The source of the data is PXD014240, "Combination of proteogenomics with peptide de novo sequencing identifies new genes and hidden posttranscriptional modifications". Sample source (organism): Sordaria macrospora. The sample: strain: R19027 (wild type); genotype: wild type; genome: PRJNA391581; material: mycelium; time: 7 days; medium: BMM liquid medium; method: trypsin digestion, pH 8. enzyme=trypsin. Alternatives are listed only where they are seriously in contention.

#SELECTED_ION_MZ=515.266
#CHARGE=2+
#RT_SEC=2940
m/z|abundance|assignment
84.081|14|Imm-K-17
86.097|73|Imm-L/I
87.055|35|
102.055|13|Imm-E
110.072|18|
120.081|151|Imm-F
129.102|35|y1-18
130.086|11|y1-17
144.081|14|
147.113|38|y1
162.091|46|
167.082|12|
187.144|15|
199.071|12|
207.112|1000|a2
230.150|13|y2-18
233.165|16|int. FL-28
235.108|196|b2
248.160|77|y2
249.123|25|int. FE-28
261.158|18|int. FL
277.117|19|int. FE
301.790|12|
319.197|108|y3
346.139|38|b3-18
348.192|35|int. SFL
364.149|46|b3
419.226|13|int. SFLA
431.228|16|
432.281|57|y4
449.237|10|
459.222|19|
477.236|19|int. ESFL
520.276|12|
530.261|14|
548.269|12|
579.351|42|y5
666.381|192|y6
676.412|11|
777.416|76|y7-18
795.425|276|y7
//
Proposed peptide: SFESFLATK (very high, 99%)
PTMs: none
Share of listed intensity explained: 91%
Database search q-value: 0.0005
Organism: Sordaria macrospora
Neutral mass: 1028.517 Da
Specificity: one end was not made by the enzyme